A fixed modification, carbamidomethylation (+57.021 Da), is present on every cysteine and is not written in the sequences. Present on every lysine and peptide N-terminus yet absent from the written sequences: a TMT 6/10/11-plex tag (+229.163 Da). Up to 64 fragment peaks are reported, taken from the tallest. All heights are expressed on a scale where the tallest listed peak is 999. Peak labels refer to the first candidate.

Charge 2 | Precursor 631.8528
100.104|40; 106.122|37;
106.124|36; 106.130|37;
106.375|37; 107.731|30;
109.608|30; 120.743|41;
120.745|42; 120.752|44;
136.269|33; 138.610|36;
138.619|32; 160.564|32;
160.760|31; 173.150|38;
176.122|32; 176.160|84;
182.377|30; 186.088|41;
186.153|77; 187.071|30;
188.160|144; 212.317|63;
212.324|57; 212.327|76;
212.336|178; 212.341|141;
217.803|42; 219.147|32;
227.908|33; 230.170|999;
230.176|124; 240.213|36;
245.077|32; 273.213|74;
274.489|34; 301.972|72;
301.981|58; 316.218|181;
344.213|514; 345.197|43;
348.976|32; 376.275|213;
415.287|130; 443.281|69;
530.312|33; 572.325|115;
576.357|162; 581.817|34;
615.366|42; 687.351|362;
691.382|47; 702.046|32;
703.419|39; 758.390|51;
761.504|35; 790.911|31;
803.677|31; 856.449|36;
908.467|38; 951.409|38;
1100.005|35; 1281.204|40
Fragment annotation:
mz,ion
376.275,y(1) +K
576.357,y(3) +AE
691.382,y(4) +D
344.213,b(1) +N
443.281,b(2) +V
572.325,b(3) +E
687.351,b(4) +D
758.390,b(5) +A
316.218,a(1)
415.287,a(2)
230.170,intact tag
Best candidate: NVEDAEK (secure, 99%)
Molecular formula: C48[13C]8H93N11[15N]2O19
Monoisotopic mass: 1261.6920 Da
Mass error: -0.7 ppm
Matched intensity: 52%
Bond coverage: 6 of 6
Order taken from the database: none

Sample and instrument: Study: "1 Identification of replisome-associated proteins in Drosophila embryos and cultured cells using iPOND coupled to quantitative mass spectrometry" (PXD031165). The biological source of the sample is Drosophila melanogaster. The sample: material: whole embryos; time: 3-5 h after egg laying (post-MZT); extract: iPOND streptavidin pull-down of EdU-labelled nascent chromatin; multiplexed conditions: EdU pulse and thymidine chase replicates. The digestion used trypsin. The peptide ions were fragmented by HCD.